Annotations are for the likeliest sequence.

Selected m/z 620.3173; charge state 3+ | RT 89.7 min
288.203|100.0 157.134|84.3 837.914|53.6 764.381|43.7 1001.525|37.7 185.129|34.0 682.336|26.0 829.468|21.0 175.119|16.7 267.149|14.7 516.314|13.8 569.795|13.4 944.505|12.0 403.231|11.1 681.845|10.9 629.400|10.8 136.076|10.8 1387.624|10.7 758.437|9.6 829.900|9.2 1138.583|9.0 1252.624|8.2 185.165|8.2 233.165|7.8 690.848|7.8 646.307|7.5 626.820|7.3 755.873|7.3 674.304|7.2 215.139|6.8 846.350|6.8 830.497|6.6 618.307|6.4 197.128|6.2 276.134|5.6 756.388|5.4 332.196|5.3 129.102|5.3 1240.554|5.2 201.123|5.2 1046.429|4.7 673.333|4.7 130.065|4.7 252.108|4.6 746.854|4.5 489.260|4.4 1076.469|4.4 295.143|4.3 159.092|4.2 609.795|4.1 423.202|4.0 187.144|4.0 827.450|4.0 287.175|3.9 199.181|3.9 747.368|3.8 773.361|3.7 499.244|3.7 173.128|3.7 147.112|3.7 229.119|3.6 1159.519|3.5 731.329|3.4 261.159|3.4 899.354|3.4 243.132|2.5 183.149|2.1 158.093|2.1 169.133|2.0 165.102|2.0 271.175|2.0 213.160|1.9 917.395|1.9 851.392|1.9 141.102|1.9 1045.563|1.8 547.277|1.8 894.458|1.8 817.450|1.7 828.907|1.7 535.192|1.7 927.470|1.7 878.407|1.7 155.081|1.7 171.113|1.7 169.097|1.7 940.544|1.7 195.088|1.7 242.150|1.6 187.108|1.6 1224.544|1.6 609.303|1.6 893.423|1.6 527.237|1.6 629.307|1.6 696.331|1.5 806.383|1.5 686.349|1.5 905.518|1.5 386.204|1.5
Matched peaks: 175.12 -> y1 +R, 288.20 -> y2 +L, 403.23 -> y3 +D, 516.31 -> y4 +L, 629.40 -> y5 +L, 758.44 -> y6 +E, 829.47 -> y7 +A, 944.51 -> y8 +D, 1001.53 -> y9 +G, 1138.58 -> y10 +H, 569.80 -> y10++, 1252.62 -> y11 +N, 626.82 -> y11++, 690.85 -> y12++ +Q, 764.38 -> y13++ +F, 837.91 -> y14++ +F, 894.46 -> y15++ +L, 185.13 -> b2 +AL, 332.20 -> b3 +F, 158.09 -> y1-NH3, 271.18 -> y2-NH3, 386.20 -> y3-NH3, 927.47 -> y8-NH3, 618.31 -> y11-NH3++, 681.85 -> y12-H2O++, 682.34 -> y12-NH3++, 755.87 -> y13-NH3++, 828.91 -> y14-H2O++, 157.13 -> a2, 195.09 -> internal-HG, 201.12 -> internal-LD-CO, 215.14 -> internal-EL-CO, 229.12 -> internal-LD, 233.17 -> internal-LF-CO, 243.13 -> internal-EL, 252.11 -> internal-NH, 261.16 -> internal-LF, 267.15 -> internal-FF-CO, 276.13 -> internal-FQ, 295.14 -> internal-FF, 423.20 -> internal-FFQ, 527.24 -> internal-FQNH
First choice: ALFFQNHGDAELLDLR
Estimated probability: 99%
Modifications: none; Monoisotopic mass: 1857.9373 Da; Backbone bonds with an ion: 15 of 15; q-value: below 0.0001; Order not shown by the fragments: none

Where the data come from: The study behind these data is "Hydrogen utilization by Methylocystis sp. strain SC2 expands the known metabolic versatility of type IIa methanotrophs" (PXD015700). The sample analysed here came from Methylocystis hydrogenophila. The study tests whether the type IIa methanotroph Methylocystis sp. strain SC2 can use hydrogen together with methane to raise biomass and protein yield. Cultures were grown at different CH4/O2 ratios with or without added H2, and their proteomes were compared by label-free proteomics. Conditions of this sample: strain: SC2; material: cells. Protease: trypsin. Instrument of acquisition: Q Exactive.